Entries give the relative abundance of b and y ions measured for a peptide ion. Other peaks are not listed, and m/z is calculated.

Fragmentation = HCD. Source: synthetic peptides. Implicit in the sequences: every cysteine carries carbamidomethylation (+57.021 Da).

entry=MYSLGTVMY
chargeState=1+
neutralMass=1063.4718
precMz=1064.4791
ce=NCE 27
{182.081, 8} y1
{295.111, 61} b2
{313.122, 100} y2
{382.143, 94} b3
{412.190, 15} y3
{495.227, 29} b4
{513.238, 8} y4
{552.249, 54} b5
{570.259, 14} y5
{653.296, 63} b6
{683.343, 31} y6
{752.365, 82} b7
{770.375, 18} y7
{883.405, 23} b8
//

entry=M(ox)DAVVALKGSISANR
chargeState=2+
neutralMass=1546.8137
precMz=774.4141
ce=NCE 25
{175.119, 9} y1
{263.070, 20} b2
{334.107, 44} b3
{360.199, 2} y3
{433.175, 52} b4
{447.231, 10} y4
{473.277, 3} y9++
{508.796, 4} y10++
{532.244, 26} b5
{558.330, 15} y11++
{560.315, 3} y5
{603.281, 27} b6
{607.864, 9} y12++
{643.383, 60} y13++
{647.347, 12} y6
{700.896, 4} y14++
{704.369, 100} y7
{716.365, 21} b7
{832.464, 61} y8
{844.460, 8} b8
{901.481, 3} b9
{945.548, 49} y9
{988.513, 3} b10
{1016.585, 86} y10
{1115.653, 63} y11
{1214.722, 19} y12
{1285.759, 3} y13
{1373.709, 4} b14
//

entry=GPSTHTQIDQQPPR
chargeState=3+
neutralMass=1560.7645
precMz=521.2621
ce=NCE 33
{155.081, 11} b2
{175.119, 18} y1
{185.116, 15} y3++
{242.114, 2} b3
{272.172, 12} y2
{291.138, 1} b6++
{313.174, 2} y5++
{355.167, 5} b7++
{369.224, 100} y3
{411.709, 3} b8++
{469.222, 9} b9++
{497.283, 28} y4
{533.252, 4} b10++
{581.268, 3} b6
{597.281, 1} b11++
{610.313, 6} y10++
{625.342, 27} y5
{660.836, 2} y11++
{704.352, 15} y12++
{709.326, 20} b7
{740.369, 30} y6
{752.879, 1} y13++
{822.410, 10} b8
{853.453, 9} y7
{937.437, 12} b9
{981.511, 3} y8
{1065.496, 7} b10
{1082.559, 5} y9
{1193.555, 1} b11
//

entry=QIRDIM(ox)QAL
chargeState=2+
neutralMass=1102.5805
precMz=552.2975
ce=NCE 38
{132.102, 41} y1
{203.139, 22} y2
{242.150, 5} b2
{257.143, 7} b4++
{313.685, 10} b5++
{331.198, 1} y3
{387.202, 37} b6++
{398.251, 9} b3
{451.232, 3} b7++
{478.233, 7} y4
{486.750, 1} b8++
{513.278, 54} b4
{591.317, 3} y5
{626.362, 67} b5
{773.397, 100} b6
{862.445, 4} y7
{901.456, 14} b7
{972.493, 3} b8
//

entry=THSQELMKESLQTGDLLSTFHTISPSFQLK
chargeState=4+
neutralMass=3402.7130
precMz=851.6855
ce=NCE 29
{147.113, 20} y1
{239.114, 100} b2
{260.197, 14} y2
{268.166, 6} y4++
{326.146, 12} b3
{454.204, 7} b4
{542.758, 11} b9++
{579.319, 14} y10++
{583.247, 14} b5
{600.293, 15} b16+++
{642.816, 12} b11++
{652.854, 11} y11++
{696.331, 22} b6
{706.846, 18} b12++
{719.409, 23} y6
{746.893, 13} y13++
{757.369, 18} b13++
{803.435, 12} y14++
{806.441, 39} y7
{827.372, 34} b7
{899.936, 87} b16++
{903.470, 22} y24+++
{917.491, 13} y16++
{919.525, 28} y8
{946.002, 23} y17++
{955.467, 10} b8
{956.478, 19} b17++
{996.525, 33} y18++
{1020.572, 31} y9
{1050.518, 32} b19++
{1055.876, 38} y28+++
{1060.555, 37} y19++
{1086.543, 16} b29+++
{1157.631, 17} y10
//

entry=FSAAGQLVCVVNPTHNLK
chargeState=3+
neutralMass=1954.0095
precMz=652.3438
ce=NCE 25
{147.113, 4} y1
{235.108, 36} b2
{260.197, 1} y2
{306.145, 14} b3
{355.203, 4} y6++
{374.240, 4} y3
{377.182, 11} b4
{412.225, 3} y7++
{461.759, 2} y8++
{511.293, 3} y9++
{511.299, 3} y4
{562.262, 2} b6
{591.308, 8} y10++
{640.843, 13} y11++
{675.346, 5} b7
{697.385, 15} y12++
{709.399, 19} y6
{761.414, 10} y13++
{774.414, 4} b8
{789.925, 73} y14++
{823.442, 18} y7
{825.443, 64} y15++
{860.962, 100} y16++
{904.478, 47} y17++
{922.510, 11} y8
{934.445, 3} b9
{1021.579, 3} y9
{1033.514, 3} b10
{1181.609, 12} y10
{1280.678, 5} y11
//

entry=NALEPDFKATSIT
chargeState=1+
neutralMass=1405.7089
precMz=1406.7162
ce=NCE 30
{186.087, 19} b2
{299.171, 33} b3
{428.214, 46} b4
{620.361, 47} y6
{767.430, 42} y7
{787.362, 30} b7
{915.457, 20} b8
{979.509, 100} y9
{986.494, 72} b9
{1087.542, 44} b10
{1108.552, 8} y10
{1174.574, 16} b11
{1287.658, 26} b12
//

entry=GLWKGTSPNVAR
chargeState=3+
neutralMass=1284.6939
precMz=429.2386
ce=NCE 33
{171.113, 24} b2
{173.116, 2} y3++
{175.119, 39} y1
{230.137, 1} y4++
{246.156, 55} y2
{278.664, 73} y5++
{322.180, 5} y6++
{322.182, 5} b6++
{345.224, 68} y3
{357.192, 10} b3
{459.267, 100} y4
{465.262, 22} y9++
{471.246, 8} b9++
{485.287, 2} b4
{556.320, 80} y5
{558.301, 7} y10++
{643.352, 23} y6
{643.356, 23} b6
{730.388, 24} b7
{744.400, 9} y7
{801.421, 73} y8
{929.516, 5} y9
{941.484, 6} b9
//

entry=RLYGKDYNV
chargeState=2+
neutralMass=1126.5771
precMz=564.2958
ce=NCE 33
{118.086, 5} y1
{232.129, 21} y2
{270.192, 10} b2
{309.690, 2} b5++
{367.203, 25} b6++
{395.193, 3} y3
{433.256, 20} b3
{448.735, 44} b7++
{490.277, 28} b4
{505.756, 28} b8++
{618.372, 37} b5
{695.336, 2} y6
{733.399, 100} b6
{896.462, 37} b7
{1010.505, 7} b8
//

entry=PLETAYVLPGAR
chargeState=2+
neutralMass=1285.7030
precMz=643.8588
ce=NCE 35
{175.119, 26} y1
{211.144, 100} b2
{246.156, 2} y2
{303.178, 4} y3
{340.187, 67} b3
{400.230, 68} y4
{441.234, 22} b4
{512.271, 15} b5
{513.314, 46} y5
{612.383, 52} y6
{675.335, 9} b6
{774.403, 4} b7
{775.446, 87} y7
{846.483, 57} y8
{947.531, 78} y9
{1076.573, 94} y10
{1189.658, 28} y11
//

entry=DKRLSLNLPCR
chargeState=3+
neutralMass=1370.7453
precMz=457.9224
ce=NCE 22
{175.119, 2} y1
{200.619, 1} b3++
{216.605, 17} y3++
{244.129, 1} b2
{257.161, 1} b4++
{273.147, 4} y4++
{300.677, 1} b5++
{330.168, 1} y5++
{335.150, 2} y2
{357.219, 8} b6++
{386.710, 1} y6++
{400.230, 4} b3
{414.240, 13} b7++
{432.202, 100} y3
{470.782, 37} b8++
{513.314, 1} b4
{519.309, 1} b9++
{545.286, 11} y4
{564.819, 4} y9++
{599.324, 1} b10++
{600.346, 2} b5
{659.329, 9} y5
{713.430, 4} b6
{772.413, 1} y6
{827.473, 7} b7
{940.557, 3} b8
//

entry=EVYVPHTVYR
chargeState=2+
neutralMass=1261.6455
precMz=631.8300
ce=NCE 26
{175.119, 1} y1
{229.118, 15} b2
{338.182, 3} y2
{386.709, 26} y6++
{392.182, 35} b3
{436.243, 6} y7++
{437.251, 1} y3
{491.250, 6} b4
{517.775, 10} y8++
{538.298, 3} y4
{567.309, 2} y9++
{588.303, 1} b5
{675.357, 3} y5
{725.362, 1} b6
{772.410, 100} y6
{871.478, 8} y7
{925.478, 1} b8
{1034.542, 13} y8
{1088.541, 1} b9
{1133.610, 1} y9
//

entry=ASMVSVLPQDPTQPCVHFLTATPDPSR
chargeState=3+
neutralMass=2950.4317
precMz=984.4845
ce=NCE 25
{175.119, 3} y1
{290.117, 8} b3
{359.204, 38} y3
{389.185, 11} b4
{476.217, 9} b5
{571.283, 24} y5
{575.286, 20} b6
{621.317, 1} y11++
{672.331, 7} y6
{688.370, 18} b7
{743.368, 3} y7
{785.423, 1} b8
{799.393, 11} y14++
{844.416, 6} y8
{957.500, 6} y9
{962.473, 28} y17++
{1019.986, 6} y18++
{1028.508, 1} b10
{1084.016, 2} y19++
{1104.568, 3} y10
{1132.542, 100} y20++
{1189.084, 22} y21++
{1238.618, 5} y22++
{1239.611, 10} b23++
{1241.627, 4} y11
{1282.134, 7} y23++
{1340.696, 2} y12
{1354.667, 2} b13
{1597.779, 7} y14
//